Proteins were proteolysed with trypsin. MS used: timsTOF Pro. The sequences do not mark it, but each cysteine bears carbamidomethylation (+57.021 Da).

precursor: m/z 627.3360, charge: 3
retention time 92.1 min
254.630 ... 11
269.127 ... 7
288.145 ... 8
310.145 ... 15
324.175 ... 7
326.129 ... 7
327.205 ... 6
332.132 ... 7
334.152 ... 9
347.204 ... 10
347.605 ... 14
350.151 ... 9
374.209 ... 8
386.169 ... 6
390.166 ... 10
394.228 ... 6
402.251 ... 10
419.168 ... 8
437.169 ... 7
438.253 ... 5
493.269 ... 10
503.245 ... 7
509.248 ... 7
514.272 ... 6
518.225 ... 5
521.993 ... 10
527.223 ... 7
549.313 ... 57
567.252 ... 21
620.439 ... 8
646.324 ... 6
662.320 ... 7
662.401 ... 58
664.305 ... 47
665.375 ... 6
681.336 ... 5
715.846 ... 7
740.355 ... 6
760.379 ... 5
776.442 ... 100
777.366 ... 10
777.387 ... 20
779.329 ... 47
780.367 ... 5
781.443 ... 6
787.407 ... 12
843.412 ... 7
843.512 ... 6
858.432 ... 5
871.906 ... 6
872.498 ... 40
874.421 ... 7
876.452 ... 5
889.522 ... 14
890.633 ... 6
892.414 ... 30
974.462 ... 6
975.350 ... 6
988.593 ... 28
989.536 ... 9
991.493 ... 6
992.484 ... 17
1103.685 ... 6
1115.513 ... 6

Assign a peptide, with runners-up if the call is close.
DPHSVQDIVLNLFVQR 99%

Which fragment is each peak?
y6 = 776.442 | y5 = 662.401 | y4 = 549.313 | b7 = 779.329 | b6 = 664.305 | y7-NH3 = 872.498 | b8 = 892.414 | y8 = 988.593 | y7 = 889.522 | b7^2 = 390.166 | y3 = 402.251 | b3 = 350.151 | b4-H2O = 419.168 | b4 = 437.169 | b3-H2O = 332.132 | b8-H2O = 874.421 | int(VLN) = 327.205 | b9 = 991.493 | b9-NH3 = 974.462

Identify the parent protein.
LOW QUALITY PROTEIN: vitellogenin 3, phosvitinless (vtg3, A0A9Q9YLM5, Cyprinus carpio), residues 529 to 544 (shared; other genes: 19).

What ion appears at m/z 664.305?
m/z 664.305 represents b6, namely the first 6 residues (DPHSVQ), charge 1+.

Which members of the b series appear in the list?
b3, b4, b6, b7, b8 and b9.

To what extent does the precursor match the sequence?
The error is -4.8 ppm relative to the theoretical m/z of 627.3390.